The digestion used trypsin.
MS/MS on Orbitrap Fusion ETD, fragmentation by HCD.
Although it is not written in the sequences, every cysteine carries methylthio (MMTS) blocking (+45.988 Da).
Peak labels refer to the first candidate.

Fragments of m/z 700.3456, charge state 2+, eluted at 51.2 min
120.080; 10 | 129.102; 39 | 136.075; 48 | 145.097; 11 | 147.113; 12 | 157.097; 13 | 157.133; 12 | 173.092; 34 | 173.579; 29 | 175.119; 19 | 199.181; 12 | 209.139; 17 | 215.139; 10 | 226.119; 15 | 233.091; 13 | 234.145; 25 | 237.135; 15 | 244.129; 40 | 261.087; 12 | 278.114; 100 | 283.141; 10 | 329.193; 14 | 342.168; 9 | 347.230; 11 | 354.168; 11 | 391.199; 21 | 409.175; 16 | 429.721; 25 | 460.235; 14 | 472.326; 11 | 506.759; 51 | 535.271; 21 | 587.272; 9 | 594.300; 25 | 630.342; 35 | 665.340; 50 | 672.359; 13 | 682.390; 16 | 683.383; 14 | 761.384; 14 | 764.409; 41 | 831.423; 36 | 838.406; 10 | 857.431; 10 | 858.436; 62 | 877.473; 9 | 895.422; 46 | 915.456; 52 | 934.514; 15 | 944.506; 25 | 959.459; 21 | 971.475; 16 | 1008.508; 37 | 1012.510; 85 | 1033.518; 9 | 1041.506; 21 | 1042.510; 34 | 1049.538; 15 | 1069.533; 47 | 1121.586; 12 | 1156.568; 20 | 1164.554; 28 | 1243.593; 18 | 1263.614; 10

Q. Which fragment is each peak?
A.
175.119: y1
329.193: y3
460.235: y4
630.342: y6
761.384: y7
858.436: y8
429.721: y8^2
915.456: y9
1012.510: y10
506.759: y10^2
1069.533: y11
535.271: y11^2
1156.568: y12
1243.593: y13
157.097: b2
244.129: b3
226.119: b3-18
129.102: a2
587.272: internal PMGLMG

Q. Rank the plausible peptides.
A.
1. GVSSGPGPMGLMGPR (near certain, 99%)

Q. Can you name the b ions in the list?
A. b2 and b3.

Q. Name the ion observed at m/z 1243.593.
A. Assignment for m/z 1243.593: y13, i.e. the last 13 residues (SSGPGPMGLMGPR), charge 1+.

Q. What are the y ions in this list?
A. y1, y3, y4, y6, y7, y8, y9, y10, y11, y12 and y13.

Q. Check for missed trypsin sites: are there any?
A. None were missed.